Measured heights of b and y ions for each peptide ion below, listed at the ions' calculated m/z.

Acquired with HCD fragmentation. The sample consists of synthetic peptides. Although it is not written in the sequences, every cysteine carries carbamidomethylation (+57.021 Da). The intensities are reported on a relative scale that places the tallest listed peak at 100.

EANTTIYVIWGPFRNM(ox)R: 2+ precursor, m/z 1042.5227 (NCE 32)
175.119	100	y1+
315.130	28	b3+
416.178	27	b4+
517.225	33	b5+
630.309	34	b6+
793.373	40	b7+
892.441	35	b8+
893.441	40	y7+
942.483	15	y15++
955.467	16	b16++
978.001	21	y16++
1005.525	14	b9+
1079.520	23	y8+
1192.604	17	y9+
1648.848	15	b14+

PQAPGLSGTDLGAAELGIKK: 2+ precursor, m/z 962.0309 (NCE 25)
147.113	5	y1+
226.119	35	b2+
275.208	10	y2+
297.156	100	b3+
445.313	6	y4+
558.397	9	y5+
564.314	19	b6+
651.346	16	b7+
680.378	4	y14++
687.440	5	y6+
708.367	4	b8+
758.477	7	y7+
813.957	98	y17++
849.475	99	y18++
886.536	6	y9+
913.505	7	y19++
924.442	22	b10+
999.620	27	y10+
1114.647	6	y11+
1165.585	5	b13+
1215.694	4	y12+
1272.716	24	y13+
1359.748	25	y14+
1365.664	13	b15+
1478.749	6	b16+
1529.853	4	y16+
1626.906	81	y17+
1648.854	8	b18+
1697.943	14	y18+

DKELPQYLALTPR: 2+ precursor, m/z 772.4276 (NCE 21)
175.119	1	y1+
244.129	9	b2+
272.172	7	y2+
373.172	14	b3+
373.219	12	y3+
486.256	63	b4+
529.803	4	y9++
557.341	8	y5+
583.309	1	b5+
586.345	5	y10++
650.867	1	y11++
670.425	5	y6+
711.367	3	b6+
714.914	16	y12++
833.488	4	y7+
874.430	3	b7+
961.547	3	y8+
987.515	7	b8+
1058.599	100	y9+
1171.683	22	y10+
1272.683	6	b11+
1300.726	12	y11+